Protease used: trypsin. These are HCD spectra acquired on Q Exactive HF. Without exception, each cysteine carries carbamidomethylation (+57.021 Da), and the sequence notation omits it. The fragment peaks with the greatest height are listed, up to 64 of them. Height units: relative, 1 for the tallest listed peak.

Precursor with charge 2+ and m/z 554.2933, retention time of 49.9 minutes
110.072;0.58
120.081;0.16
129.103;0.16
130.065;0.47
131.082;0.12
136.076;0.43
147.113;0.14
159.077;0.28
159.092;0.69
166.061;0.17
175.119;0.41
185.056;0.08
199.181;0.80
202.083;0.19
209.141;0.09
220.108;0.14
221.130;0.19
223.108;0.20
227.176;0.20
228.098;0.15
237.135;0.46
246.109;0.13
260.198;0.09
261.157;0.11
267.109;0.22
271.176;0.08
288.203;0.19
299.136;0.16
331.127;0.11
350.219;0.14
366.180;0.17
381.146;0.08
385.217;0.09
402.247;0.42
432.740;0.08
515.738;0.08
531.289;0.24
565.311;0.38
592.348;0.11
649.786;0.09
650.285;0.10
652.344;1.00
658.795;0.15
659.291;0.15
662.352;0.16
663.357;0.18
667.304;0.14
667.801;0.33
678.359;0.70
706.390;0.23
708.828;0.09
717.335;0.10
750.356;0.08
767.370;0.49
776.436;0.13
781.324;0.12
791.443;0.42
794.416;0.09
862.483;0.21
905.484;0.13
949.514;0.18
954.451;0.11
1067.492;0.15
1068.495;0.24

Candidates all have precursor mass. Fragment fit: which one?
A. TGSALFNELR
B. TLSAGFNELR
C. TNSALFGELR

Candidate A: TGSALFNELR. Matched b and y ions: 9 for A, 4 for B and 2 for C.

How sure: confident
Labelled peaks: 120.081 -> Imm-F, 131.082 -> a2, 159.077 -> b2, 175.119 -> y1, 228.098 -> b3-H2O, 246.109 -> b3, 271.176 -> y2-NH3, 288.203 -> y2, 299.136 -> b4-H2O, 531.289 -> y4, 678.359 -> y5, 791.443 -> y6, 862.483 -> y7, 949.514 -> y8
Looks chimeric with: IIVHENWDSYNIR, charge 3, m/z 553.61; its peaks: 227.176 -> b2, 402.247 -> y3, 565.311 -> y4, 592.348 -> b5, 652.344 -> y5, 706.390 -> b6, 767.370 -> y6, 1067.492 -> y8